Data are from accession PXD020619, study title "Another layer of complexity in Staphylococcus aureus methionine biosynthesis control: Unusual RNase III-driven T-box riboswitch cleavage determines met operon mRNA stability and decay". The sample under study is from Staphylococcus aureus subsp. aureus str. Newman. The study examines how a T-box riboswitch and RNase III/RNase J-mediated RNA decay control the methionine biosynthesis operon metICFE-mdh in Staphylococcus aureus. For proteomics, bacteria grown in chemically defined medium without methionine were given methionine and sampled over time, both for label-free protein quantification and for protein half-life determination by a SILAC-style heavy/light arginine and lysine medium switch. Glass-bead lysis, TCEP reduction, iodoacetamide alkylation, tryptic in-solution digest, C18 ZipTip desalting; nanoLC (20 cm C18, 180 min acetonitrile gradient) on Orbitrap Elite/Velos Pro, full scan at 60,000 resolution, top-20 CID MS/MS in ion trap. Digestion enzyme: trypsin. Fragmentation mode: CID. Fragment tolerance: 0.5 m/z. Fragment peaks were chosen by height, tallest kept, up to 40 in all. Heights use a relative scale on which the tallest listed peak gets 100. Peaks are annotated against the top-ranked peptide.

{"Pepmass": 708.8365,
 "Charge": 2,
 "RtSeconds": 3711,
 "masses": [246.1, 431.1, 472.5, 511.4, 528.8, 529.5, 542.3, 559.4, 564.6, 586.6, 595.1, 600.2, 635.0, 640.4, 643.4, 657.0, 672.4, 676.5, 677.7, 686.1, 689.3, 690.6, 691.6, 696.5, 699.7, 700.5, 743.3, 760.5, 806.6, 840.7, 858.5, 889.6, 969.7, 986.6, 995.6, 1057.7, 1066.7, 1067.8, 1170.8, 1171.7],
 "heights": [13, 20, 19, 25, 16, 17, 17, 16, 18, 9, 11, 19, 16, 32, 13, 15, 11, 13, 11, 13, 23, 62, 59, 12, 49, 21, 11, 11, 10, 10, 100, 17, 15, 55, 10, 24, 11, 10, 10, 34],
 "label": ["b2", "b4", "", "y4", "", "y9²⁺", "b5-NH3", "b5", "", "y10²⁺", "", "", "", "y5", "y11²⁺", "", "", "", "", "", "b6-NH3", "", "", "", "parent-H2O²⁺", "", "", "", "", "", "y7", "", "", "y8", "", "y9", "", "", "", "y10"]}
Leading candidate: MNNAQFAENLEK[Label:13C(6)15N(2)]
Estimated probability: 0.99
Modifications: a heavy SILAC label on K12
Chemical formula: C53[13C]6H93N15[15N]2O21S
Calculated monoisotopic mass: 1415.6595 Da
Protein match: Type VII secretion system accessory factor EsaA (esaA, P0C049)
Taxon: Staphylococcus aureus
Measured neutral mass: 1415.658 Da